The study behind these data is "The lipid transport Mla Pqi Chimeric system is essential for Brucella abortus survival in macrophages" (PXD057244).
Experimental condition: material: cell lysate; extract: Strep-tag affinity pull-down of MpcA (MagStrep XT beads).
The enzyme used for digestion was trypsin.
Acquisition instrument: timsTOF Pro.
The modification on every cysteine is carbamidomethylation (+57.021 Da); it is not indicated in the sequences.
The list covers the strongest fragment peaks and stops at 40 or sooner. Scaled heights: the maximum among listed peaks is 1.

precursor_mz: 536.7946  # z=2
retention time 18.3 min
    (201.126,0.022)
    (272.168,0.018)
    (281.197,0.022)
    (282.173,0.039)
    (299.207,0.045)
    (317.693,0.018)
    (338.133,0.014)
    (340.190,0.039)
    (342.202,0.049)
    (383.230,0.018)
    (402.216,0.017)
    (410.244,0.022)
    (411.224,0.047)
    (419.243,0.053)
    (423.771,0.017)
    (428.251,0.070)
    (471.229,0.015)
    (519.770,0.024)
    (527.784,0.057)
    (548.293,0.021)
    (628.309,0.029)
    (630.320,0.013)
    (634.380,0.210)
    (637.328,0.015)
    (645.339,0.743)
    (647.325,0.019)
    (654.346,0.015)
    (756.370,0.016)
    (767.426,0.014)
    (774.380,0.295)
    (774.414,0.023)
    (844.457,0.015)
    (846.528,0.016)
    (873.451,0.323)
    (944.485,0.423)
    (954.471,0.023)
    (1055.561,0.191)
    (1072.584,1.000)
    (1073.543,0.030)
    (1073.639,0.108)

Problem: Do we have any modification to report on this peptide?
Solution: None to report.

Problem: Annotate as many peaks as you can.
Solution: 281.20 -> b(3)-H2O+, 299.21 -> b(3)+, 402.22 -> y(3)-NH3+, 410.24 -> b(4)-H2O+, 411.22 -> b(4)-NH3+, 419.24 -> y(3)+, 428.25 -> b(4)+, 471.23 -> internal PELM, 527.78 -> p-H2O++, 628.31 -> y(5)-NH3+, 645.34 -> y(5)+, 654.35 -> b(6)+, 756.37 -> y(6)-H2O+, 767.43 -> b(7)+, 774.38 -> y(6)+, 873.45 -> y(7)+, 944.49 -> y(8)+, 1072.58 -> p+

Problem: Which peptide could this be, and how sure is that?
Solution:
  KAVEPELMR | 99%

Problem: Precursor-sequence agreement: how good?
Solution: The deviation from the calculated m/z of 536.7946 is 0.0 ppm.

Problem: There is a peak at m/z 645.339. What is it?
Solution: The m/z 645.339 peak is y(5)+, meaning the last 5 residues (PELMR), charge 1+.